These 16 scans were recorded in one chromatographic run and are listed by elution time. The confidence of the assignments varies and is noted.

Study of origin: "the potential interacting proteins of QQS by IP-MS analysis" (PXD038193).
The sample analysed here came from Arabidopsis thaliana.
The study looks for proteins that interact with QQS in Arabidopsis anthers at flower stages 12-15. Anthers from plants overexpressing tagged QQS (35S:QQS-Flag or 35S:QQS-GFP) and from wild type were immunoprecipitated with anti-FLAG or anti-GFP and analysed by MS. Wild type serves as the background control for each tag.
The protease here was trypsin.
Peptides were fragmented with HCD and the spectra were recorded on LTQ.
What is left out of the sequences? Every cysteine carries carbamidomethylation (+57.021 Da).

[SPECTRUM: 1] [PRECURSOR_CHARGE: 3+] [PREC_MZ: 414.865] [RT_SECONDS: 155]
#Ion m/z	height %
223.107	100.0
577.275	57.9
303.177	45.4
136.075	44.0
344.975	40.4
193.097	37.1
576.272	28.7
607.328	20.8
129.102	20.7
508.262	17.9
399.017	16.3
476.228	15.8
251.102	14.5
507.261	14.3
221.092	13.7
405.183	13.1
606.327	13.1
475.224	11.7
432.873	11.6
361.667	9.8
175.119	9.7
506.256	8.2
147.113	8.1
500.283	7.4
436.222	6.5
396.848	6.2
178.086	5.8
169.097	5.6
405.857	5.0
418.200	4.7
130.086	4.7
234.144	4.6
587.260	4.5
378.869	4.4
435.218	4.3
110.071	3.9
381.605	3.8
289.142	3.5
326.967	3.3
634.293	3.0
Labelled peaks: -
Proposed peptide: no confident match

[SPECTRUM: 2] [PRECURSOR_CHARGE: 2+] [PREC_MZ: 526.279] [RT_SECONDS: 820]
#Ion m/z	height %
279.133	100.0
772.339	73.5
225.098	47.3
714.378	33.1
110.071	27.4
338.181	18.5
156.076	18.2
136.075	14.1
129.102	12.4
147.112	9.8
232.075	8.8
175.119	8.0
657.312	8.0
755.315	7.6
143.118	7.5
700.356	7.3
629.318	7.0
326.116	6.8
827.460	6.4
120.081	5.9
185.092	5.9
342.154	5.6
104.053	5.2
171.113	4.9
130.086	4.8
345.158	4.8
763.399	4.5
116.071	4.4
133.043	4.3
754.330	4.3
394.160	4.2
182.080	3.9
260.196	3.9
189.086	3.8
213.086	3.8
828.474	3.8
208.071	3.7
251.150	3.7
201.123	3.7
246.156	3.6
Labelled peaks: 110.071 -> imm(H) | 175.119 -> y1 | 225.098 -> b2 | 246.156 -> y2 | 338.181 -> b3 | 714.378 -> y6 | 827.460 -> y7
Proposed peptide: SHIPLEEAR - possible

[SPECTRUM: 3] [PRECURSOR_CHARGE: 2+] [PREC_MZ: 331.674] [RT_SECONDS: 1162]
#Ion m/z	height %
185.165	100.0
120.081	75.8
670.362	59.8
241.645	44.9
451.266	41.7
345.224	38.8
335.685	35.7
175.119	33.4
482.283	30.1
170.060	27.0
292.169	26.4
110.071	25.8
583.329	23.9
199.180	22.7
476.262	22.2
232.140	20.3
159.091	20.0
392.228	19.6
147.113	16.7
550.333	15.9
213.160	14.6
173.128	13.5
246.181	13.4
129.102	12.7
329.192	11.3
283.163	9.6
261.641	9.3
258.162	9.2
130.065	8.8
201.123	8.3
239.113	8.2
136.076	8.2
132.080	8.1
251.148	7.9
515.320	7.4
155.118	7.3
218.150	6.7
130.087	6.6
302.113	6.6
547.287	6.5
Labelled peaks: -
Proposed peptide: no reliable match

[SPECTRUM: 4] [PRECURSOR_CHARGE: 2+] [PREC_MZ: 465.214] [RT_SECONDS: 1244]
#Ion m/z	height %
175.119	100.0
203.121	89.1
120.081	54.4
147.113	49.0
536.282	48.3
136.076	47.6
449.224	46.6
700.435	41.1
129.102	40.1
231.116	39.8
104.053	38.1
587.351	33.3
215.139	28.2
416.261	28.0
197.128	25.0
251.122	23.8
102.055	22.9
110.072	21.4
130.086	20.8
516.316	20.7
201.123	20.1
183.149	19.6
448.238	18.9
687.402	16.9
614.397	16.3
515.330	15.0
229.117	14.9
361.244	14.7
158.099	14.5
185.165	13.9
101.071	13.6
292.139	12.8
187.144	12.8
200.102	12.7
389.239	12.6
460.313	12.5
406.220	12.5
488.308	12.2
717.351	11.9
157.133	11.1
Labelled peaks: -
Proposed peptide: none found

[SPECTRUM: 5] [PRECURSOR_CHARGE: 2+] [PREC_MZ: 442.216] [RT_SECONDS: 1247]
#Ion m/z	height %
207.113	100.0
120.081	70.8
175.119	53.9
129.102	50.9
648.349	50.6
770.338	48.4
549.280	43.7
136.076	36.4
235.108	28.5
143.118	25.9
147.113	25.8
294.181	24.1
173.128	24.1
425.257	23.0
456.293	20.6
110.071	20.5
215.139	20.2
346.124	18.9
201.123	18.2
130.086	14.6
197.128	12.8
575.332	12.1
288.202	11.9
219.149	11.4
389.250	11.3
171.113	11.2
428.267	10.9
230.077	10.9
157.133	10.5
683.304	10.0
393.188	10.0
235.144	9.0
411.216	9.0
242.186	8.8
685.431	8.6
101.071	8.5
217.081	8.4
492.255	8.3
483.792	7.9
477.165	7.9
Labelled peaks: 120.081 -> imm(F) | 129.102 -> y1-H2O | 130.086 -> y1-NH3 | 147.113 -> y1 | 173.128 -> a2 | 201.123 -> b2 | 294.181 -> y2 | 346.124 -> internal SEE | 477.165 -> internal SEEM | 683.304 -> y5 | 770.338 -> y6
Proposed peptide: ISEEMFK - likely

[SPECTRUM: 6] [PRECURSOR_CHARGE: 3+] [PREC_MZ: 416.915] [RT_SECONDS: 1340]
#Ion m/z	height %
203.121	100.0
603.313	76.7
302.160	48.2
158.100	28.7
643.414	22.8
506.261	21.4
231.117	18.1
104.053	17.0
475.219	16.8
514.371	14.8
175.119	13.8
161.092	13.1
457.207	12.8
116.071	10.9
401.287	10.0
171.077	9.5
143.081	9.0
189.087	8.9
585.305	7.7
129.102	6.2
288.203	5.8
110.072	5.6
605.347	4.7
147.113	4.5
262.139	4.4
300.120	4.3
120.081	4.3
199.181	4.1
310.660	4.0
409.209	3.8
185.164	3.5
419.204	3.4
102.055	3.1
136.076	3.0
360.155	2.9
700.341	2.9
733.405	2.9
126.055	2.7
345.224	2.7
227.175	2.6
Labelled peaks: 120.081 -> imm(F) | 129.102 -> y1-H2O | 136.076 -> imm(Y) | 147.113 -> y1 | 409.209 -> y3 | 506.261 -> y4
Proposed peptide: KIKPYIPDFK - unlikely; alternatively KLKPYIPDFK - unlikely

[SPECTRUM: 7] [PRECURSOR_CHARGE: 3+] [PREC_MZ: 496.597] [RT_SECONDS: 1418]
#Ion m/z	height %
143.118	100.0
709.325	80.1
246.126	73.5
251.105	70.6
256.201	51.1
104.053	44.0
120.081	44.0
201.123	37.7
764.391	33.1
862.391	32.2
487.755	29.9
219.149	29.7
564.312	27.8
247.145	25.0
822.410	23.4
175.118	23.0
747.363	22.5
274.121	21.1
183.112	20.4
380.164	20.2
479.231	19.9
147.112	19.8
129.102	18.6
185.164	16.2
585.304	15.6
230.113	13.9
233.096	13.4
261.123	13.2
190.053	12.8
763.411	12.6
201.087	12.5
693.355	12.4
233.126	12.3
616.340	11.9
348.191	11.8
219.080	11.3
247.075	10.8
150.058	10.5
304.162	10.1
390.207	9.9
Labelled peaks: -
Proposed peptide: unidentified

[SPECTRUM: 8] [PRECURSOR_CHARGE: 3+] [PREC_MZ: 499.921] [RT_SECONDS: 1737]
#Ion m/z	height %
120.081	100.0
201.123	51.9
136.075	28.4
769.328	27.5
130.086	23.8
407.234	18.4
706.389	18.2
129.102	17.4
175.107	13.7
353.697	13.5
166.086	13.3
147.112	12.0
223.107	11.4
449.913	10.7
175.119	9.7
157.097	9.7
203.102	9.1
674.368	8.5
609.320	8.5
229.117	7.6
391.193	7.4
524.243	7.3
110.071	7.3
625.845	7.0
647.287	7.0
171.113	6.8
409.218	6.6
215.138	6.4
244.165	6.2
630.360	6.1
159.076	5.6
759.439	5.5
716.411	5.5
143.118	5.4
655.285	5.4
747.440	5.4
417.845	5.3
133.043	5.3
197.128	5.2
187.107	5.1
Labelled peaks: 120.081 -> imm(F) | 133.043 -> imm(C(cam)) | 136.075 -> imm(Y) | 175.119 -> y1 | 630.360 -> b6 | 769.328 -> y6
Proposed peptide: GYKPALVCADTFR - possible

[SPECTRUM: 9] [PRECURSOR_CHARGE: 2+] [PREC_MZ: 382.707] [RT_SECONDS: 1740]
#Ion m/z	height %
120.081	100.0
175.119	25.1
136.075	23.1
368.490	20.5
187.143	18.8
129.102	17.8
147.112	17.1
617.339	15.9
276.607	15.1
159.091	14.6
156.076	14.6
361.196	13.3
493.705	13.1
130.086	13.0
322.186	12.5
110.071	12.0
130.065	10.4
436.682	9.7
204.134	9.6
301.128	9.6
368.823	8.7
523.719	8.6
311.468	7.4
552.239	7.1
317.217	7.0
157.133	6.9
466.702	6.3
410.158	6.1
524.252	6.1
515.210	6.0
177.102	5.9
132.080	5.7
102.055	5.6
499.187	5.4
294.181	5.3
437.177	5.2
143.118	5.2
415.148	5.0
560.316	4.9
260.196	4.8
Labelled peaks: 120.081 -> imm(F) | 129.102 -> y1-H2O | 130.086 -> y1-NH3 | 147.112 -> y1 | 159.091 -> imm(W) | 177.102 -> a2 | 204.134 -> y2 | 301.128 -> internal GGW | 317.217 -> y3 | 560.316 -> y5 | 617.339 -> y6
Proposed peptide: FGGWLGK - probable
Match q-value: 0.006
Order not shown by the fragments: G3-W4

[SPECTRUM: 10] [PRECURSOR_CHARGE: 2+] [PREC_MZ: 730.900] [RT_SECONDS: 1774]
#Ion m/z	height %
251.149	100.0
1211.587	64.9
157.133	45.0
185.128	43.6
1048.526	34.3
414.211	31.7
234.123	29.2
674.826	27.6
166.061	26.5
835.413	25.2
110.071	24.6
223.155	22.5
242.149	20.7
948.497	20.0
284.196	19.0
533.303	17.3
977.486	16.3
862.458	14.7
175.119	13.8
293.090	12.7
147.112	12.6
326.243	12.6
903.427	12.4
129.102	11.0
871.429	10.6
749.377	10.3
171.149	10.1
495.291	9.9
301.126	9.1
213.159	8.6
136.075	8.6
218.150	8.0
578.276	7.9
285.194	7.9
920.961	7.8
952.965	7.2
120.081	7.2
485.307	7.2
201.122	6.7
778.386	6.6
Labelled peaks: -
Proposed peptide: unassigned
A peptide near this m/z would explain some peaks: LHYADLTDASSLR [z=2] - 175.119 -> y1 | 251.149 -> b2 | 414.211 -> b3 | 533.303 -> y5 | 749.377 -> y7 | 862.458 -> y8 | 977.486 -> y9 | 1048.526 -> y10 | 1211.587 -> y11

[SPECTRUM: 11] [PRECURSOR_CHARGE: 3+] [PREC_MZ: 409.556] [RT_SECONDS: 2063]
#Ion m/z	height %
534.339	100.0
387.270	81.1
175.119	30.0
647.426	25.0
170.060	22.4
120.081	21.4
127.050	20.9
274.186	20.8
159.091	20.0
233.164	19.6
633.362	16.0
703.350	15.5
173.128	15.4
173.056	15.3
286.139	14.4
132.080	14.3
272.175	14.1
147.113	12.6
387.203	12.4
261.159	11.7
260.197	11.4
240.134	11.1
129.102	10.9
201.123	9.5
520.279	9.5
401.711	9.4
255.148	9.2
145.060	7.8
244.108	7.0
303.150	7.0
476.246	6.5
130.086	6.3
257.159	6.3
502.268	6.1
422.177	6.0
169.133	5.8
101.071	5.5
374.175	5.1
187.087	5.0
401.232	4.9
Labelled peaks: -
Proposed peptide: unidentified

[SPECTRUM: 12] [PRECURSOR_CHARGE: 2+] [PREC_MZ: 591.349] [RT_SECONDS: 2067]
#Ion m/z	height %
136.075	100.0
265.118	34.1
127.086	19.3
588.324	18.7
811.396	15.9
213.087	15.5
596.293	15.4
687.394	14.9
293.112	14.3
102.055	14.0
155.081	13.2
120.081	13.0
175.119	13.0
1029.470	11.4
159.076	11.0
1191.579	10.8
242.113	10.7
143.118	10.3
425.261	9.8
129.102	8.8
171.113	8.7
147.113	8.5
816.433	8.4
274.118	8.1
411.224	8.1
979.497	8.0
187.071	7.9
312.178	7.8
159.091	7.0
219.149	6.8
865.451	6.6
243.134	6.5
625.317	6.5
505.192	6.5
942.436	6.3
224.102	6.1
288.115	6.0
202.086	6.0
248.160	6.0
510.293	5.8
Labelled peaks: -
Proposed peptide: unidentified
A peptide near this m/z would explain some peaks: GPSMWDVYTK [z=2] - 147.113 -> y1 | 155.081 -> b2 | 242.113 -> b3 | 248.160 -> y2 | 411.224 -> y3 | 510.293 -> y4 | 625.317 -> y5 | 811.396 -> y6 | 942.436 -> y7 | 1029.470 -> y8

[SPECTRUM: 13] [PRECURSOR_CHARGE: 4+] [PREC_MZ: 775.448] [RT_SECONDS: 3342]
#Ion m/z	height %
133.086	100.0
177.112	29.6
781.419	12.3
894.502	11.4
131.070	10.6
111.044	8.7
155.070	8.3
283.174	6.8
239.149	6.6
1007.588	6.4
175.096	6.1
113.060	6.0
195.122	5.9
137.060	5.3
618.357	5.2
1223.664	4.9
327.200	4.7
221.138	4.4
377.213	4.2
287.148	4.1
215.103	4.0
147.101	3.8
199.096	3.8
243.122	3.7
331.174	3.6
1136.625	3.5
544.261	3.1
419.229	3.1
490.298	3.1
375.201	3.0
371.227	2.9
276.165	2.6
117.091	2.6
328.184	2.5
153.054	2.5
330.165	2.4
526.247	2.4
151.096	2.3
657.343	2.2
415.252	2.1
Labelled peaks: -
Proposed peptide: none found

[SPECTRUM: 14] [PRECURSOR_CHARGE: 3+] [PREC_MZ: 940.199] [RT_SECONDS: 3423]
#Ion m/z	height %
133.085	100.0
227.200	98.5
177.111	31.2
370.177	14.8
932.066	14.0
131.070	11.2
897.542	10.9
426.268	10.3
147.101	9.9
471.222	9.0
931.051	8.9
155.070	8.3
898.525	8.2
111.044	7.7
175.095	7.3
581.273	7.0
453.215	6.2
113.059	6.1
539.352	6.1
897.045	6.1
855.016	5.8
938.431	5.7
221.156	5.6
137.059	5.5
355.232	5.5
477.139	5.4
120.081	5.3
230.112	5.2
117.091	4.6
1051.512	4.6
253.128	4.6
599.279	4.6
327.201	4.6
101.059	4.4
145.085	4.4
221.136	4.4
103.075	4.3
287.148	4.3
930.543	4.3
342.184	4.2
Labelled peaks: -
Proposed peptide: no peptide assigned

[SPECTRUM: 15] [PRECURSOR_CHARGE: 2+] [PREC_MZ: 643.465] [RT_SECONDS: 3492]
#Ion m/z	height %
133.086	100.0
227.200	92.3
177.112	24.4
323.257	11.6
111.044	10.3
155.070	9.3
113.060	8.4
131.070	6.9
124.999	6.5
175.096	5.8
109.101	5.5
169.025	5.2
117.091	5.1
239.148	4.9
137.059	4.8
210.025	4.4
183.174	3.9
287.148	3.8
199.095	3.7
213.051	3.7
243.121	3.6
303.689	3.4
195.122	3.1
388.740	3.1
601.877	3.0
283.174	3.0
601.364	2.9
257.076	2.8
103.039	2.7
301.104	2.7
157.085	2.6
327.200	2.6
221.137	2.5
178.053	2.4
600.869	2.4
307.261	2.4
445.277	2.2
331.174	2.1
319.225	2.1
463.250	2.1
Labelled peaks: -
Proposed peptide: no confident match

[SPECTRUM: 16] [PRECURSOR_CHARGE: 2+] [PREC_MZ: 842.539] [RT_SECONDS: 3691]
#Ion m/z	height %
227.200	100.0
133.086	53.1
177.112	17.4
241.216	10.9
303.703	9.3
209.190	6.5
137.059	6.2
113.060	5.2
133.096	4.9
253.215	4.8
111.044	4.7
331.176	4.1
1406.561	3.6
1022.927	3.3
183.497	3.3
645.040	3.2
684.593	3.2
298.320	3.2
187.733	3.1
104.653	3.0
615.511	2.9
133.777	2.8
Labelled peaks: -
Proposed peptide: unassigned